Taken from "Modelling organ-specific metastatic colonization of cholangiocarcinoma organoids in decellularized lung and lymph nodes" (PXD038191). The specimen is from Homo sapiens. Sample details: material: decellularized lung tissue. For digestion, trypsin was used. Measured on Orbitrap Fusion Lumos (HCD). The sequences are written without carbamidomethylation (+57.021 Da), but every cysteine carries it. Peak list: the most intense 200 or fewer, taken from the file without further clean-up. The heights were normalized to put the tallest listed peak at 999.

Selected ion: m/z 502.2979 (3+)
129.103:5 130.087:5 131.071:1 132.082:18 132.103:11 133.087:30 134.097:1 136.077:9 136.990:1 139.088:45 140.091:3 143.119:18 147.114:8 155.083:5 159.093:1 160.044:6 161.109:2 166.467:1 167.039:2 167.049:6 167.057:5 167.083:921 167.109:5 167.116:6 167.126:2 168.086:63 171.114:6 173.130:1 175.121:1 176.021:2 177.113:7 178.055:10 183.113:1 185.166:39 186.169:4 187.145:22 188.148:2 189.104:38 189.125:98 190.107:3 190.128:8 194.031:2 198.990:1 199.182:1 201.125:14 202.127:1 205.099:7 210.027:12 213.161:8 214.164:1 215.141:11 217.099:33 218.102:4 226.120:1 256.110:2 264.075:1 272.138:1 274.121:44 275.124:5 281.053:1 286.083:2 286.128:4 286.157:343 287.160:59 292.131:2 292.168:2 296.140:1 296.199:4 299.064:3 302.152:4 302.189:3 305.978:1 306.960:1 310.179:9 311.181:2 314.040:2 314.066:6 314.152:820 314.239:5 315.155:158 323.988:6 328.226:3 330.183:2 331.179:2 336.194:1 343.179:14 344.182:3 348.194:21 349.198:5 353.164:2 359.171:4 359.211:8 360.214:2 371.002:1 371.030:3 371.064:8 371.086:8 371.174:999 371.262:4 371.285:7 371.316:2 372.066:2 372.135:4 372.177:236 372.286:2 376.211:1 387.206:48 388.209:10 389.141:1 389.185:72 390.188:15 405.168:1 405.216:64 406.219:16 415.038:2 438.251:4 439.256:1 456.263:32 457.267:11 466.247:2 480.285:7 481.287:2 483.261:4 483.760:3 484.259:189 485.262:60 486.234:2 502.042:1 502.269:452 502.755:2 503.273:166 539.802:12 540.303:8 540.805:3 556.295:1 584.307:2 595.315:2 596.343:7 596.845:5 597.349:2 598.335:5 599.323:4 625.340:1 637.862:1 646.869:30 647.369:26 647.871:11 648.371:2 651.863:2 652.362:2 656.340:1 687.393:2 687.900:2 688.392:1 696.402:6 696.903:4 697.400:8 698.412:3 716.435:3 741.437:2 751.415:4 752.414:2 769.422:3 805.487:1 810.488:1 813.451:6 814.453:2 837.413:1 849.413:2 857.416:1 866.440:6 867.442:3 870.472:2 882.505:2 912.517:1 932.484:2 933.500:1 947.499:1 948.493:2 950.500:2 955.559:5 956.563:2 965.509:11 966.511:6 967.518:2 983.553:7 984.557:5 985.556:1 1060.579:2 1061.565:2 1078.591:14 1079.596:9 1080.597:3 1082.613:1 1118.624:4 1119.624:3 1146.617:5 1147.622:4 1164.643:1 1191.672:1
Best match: LVTLLVDRDGLYK
Confidence: 0.90
Alternative assignments: none
Calculated monoisotopic mass: 1503.8661 Da | Mass error: +3.8 ppm | Matched intensity: 5% | Source protein: UPF0450 protein C17orf58 (C17orf58, Q2M2W7) | Residues the ladder does not order: none
Peak assignments: 129.103 y1-H2O | 130.087 y1-NH3 | 136.077 imm. Y | 147.114 y1 | 185.166 a2 | 186.169 a2 isotope | 213.161 b2 | 214.164 b2 isotope | 292.168 y2-H2O | 296.199 b3-H2O | 310.179 y2 | 311.181 y2 isotope | 376.211 y6^2+ | 480.285 y4 | 481.287 y4 isotope | 483.261 y8^2+ | 483.760 y8^2+ isotope | 539.802 y9^2+ | 540.303 y9^2+ isotope | 540.805 y9^2+ 2nd isotope | 595.315 y5 | 596.343 y10^2+ | 596.845 y10^2+ isotope | 597.349 y10^2+ 2nd isotope | 637.862 y11-H2O^2+ | 646.869 y11^2+ | 647.369 y11^2+ isotope | 647.871 y11^2+ 2nd isotope | 648.371 y11^2+ 3rd isotope | 687.393 y12-H2O^2+ | 687.900 y12-H2O^2+ isotope | 696.402 y12^2+ | 696.903 y12^2+ isotope | 751.415 y6 | 752.414 y6 isotope | 849.413 y7-NH3 | 866.440 y7 | 867.442 y7 isotope | 947.499 y8-H2O | 948.493 y8-NH3 | 965.509 y8 | 966.511 y8 isotope | 967.518 y8 2nd isotope | 1060.579 y9-H2O | 1061.565 y9-NH3 | 1078.591 y9 | 1079.596 y9 isotope | 1080.597 y9 2nd isotope | 1082.613 b10 | 1191.672 y10